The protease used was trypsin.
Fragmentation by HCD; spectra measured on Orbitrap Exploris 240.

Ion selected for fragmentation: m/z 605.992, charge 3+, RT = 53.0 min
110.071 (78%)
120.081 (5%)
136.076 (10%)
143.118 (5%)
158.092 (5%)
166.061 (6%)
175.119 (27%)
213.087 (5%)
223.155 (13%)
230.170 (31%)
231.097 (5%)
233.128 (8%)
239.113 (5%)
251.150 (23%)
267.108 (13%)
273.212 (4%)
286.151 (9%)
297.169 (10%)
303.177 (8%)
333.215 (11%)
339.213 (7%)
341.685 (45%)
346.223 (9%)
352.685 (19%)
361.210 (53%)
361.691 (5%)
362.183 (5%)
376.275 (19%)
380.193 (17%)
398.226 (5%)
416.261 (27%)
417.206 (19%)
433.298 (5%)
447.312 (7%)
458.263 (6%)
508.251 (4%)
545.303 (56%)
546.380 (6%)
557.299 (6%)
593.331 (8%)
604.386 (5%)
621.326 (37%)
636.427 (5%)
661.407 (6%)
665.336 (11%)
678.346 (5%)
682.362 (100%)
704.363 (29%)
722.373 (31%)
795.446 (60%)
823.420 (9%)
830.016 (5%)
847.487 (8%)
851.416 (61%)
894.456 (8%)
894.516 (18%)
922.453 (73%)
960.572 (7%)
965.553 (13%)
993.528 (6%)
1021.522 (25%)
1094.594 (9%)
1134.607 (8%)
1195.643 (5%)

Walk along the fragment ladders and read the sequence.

A neutral mass of 1814.954 Da follows from the precursor at m/z 605.992 with charge 3+.

Beginning at water plus a proton (19.018), read the y ions from the C-terminus:
y1 175.119: +156.101 = R
y2 303.177: +128.058 = Q
y3 416.261: +113.084 = L/I
y4 545.303: +129.042 = E
y5 682.362: +137.059 = H
y6 795.446: +113.084 = L/I
y7 894.516: +99.070 = V
y8 965.553: +71.037 = A
y9 1094.594: +129.041 = E
y10 1195.643: +101.049 = T
Delta mass, final y ion to intact peptide (MH+): 620.32 = a gap, not read here

Beginning at a proton (1.007), read the b ions from the N-terminus:
b1 361.210: +360.203 = M with the terminal +229.16
b2 458.263: +97.053 = P
b3 621.326: +163.063 = Y
b4 722.373: +101.047 = T
b5 851.416: +129.043 = E
b6 922.453: +71.037 = A
b7 1021.522: +99.069 = V
b8 1134.607: +113.085 = L/I

[+229.1629]-MPYTEAVIHEIQR matches; calculated mass 1814.955 Da. The mass differences alone cannot distinguish L from I.

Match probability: 0.99
Ion assignments:
- 110.071: imm H
- 136.076: imm Y
- 158.092: y1-NH3
- 175.119: y1
- 213.087: int(TE-H2O)
- 223.155: int(IH-CO)
- 230.170: whole tag
- 231.097: int(TE)
- 239.113: int(HE-CO)
- 251.150: int(IH)
- 267.108: int(HE)
- 286.151: y2-NH3
- 303.177: y2
- 333.215: a1
- 341.685: y5++
- 361.210: b1
- 362.183: int(IHE-H2O)
- 380.193: int(IHE)
- 398.226: y6++
- 416.261: y3
- 458.263: b2
- 508.251: int(HEIQ)
- 545.303: y4
- 593.331: a3
- 621.326: b3
- 665.336: y5-NH3
- 682.362: y5
- 704.363: b4-H2O
- 722.373: b4
- 795.446: y6
- 823.420: a5
- 851.416: b5
- 894.456: a6
- 894.516: y7
- 922.453: b6
- 965.553: y8
- 993.528: a7
- 1021.522: b7
- 1094.594: y9
- 1134.607: b8
- 1195.643: y10